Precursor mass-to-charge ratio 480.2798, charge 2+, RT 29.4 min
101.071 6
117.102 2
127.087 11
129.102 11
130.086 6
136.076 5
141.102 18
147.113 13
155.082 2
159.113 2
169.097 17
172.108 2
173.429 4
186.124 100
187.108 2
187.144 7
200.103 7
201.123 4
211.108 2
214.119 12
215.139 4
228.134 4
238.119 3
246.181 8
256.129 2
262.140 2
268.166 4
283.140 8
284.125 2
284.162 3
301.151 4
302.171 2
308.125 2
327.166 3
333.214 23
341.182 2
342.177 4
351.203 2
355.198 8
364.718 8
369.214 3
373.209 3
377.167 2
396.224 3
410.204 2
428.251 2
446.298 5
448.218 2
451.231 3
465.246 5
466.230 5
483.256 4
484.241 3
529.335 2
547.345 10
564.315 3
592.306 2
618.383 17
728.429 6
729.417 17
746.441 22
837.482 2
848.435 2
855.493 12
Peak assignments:
ion	m/z
y1 +K	147.11
y2 +V	246.18
y3 +S	333.21
y4 +I	446.30
y5 +T	547.35
y6 +A	618.38
y7 +Q	746.44
b2 +NV	214.12
b3 +Q	342.18
y1-H2O	129.10
y1-NH3	130.09
y4-NH3^2+	215.14
y5-H2O	529.34
y7-H2O	728.43
y7-NH3	729.42
y7-H2O^2+	364.72
a2	186.12
int. SV-CO	159.11
int. SV-H2O	169.10
int. QA-CO	172.11
int. SV	187.11
int. QA	200.10
int. IS	201.12
int. VQ	228.13
int. QAT-H2O	283.14
int. TIS-H2O	284.16
int. QAT	301.15
int. TIS	302.17
int. ATIS	373.21
Imm-Q	101.07
Top candidate: NVQATISVK 0.99
Modifications: none
Elemental formula: C41H74N12O14
Calculated mass: 958.5447 Da
Error: +0.3 ppm
Share of listed intensity explained: 71%
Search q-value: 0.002
Precursor neutral mass: 958.545 Da
Specificity: one end was not made by the enzyme
Residues whose order the peaks leave open: N1-V2

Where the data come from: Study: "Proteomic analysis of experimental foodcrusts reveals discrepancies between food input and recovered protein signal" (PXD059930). Foodcrust extracted in 6 M GuHCl, reduced/alkylated (TCEP/CAA), SP3 bead clean-up, trypsin digestion, C18 ZipTip desalting; nanoLC C18 on Orbitrap Fusion, positive mode DDA top12, HCD. Proteins were cut into peptides with trypsin. Instrument: Orbitrap Fusion (fragmentation by HCD).